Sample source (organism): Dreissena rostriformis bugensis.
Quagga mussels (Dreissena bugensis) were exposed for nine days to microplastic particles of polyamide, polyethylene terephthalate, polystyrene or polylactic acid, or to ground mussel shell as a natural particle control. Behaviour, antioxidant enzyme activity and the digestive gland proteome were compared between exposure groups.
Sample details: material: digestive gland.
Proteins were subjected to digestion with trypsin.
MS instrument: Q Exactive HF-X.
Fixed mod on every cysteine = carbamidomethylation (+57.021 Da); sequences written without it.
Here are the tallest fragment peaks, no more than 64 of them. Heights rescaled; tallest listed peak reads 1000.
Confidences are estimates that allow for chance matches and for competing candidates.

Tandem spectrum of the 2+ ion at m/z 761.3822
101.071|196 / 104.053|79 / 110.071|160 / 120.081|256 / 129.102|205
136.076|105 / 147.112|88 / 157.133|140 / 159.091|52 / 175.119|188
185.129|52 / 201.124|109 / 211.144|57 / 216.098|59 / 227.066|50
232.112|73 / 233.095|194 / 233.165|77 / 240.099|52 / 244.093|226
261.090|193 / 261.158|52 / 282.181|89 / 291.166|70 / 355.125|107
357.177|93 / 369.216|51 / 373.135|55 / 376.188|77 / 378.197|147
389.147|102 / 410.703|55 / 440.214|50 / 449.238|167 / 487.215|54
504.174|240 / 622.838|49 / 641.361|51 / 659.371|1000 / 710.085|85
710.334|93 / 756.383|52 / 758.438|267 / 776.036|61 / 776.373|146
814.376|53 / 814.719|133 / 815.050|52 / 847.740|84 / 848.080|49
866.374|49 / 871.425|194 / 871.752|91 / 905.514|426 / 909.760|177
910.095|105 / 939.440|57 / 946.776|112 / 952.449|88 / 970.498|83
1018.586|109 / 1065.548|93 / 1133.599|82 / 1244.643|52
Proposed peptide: MEQDIFVPLASSGK - confident
Formula: C67H108N16O22S
Bonds covered: 10 of 13
Protein match: Nucleotidyl transferase domain-containing protein (DPMN_186542, A0A9D4DNV7)
Protein positions: 353-366
Measured neutral mass: 1520.750 Da
Order not fixed by the main ion series: M1-E2, P8-L9, S12-G13
Peak labels:
147.112 → y1
291.166 → y3
378.197 → y4
449.238 → y5
659.371 → y7
758.438 → y8
905.514 → y9
1018.586 → y10
261.090 → b2
389.147 → b3
504.174 → b4
129.102 → y1-H2O
641.361 → y7-H2O
1244.643 → y12-NH3
233.095 → a2
157.133 → int(LA-CO)
185.129 → int(LA)
211.144 → int(PL)
216.098 → int(QD-CO)
233.165 → int(IF-CO)
244.093 → int(QD)
261.158 → int(IF)
282.181 → int(PLA)
355.125 → int(EQD-H2O)
357.177 → int(QDI)
373.135 → int(EQD)
376.188 → int(DIF)
101.071 → Q immonium
104.053 → M immonium
120.081 → F immonium